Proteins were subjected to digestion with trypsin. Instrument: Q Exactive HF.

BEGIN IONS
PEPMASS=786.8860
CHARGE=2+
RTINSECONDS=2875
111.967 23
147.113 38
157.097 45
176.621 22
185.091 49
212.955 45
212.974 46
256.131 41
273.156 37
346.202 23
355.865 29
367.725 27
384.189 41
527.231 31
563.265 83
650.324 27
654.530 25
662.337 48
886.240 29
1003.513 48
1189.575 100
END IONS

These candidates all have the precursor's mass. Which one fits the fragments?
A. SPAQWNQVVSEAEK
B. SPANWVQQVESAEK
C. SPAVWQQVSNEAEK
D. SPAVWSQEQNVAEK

Answer: A (SPAQWNQVVSEAEK). The b and y ion matches total 8 for A, 5 for B, 3 for C and 3 for D.

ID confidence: confident
Interpreted peaks: 147.113: y1, 157.097: a2, 185.091: b2, 256.131: b3, 384.189: b4, 563.265: y5, 650.324: y11-H2O++, 662.337: y6, 1003.513: y9, 1189.575: y10